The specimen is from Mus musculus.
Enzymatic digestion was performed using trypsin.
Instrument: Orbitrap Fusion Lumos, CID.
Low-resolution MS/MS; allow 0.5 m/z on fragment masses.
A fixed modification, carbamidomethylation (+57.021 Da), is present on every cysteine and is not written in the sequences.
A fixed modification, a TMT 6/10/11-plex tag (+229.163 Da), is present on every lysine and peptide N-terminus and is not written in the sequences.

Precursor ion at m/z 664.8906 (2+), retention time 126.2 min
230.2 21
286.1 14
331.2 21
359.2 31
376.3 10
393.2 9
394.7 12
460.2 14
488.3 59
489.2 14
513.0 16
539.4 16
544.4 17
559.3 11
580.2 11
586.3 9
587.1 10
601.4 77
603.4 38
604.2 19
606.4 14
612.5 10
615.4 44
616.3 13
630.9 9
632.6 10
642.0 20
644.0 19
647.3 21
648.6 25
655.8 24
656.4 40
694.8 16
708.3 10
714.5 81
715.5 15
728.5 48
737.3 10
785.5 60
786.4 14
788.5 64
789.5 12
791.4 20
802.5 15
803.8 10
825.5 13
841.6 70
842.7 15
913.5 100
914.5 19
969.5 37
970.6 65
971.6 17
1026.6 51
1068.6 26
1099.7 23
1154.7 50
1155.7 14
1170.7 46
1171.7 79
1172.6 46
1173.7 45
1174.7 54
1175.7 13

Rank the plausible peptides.
EELLAQIQR
Match probability: 0.99

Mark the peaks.
286.1 = y2-NH3 | 331.2 = a1 | 359.2 = b1 | 460.2 = a2 | 488.3 = b2 | 489.2 = b2 iso1 | 544.4 = y4 | 601.4 = b3 | 615.4 = y5 | 616.3 = y5 iso1 | 655.8 = prec-H2O++ | 714.5 = b4 | 715.5 = b4 iso1 | 728.5 = y6 | 785.5 = b5 | 786.4 = b5 iso1 | 841.6 = y7 | 842.7 = y7 iso1 | 913.5 = b6 | 914.5 = b6 iso1 | 970.6 = y8 | 971.6 = y8 iso1 | 1026.6 = b7 | 1154.7 = b8 | 1155.7 = b8 iso1

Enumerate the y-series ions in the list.
y4, y5, y6, y7 and y8.

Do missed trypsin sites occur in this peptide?
Count: 0.

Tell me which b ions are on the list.
b1, b2, b3, b4, b5, b6, b7 and b8.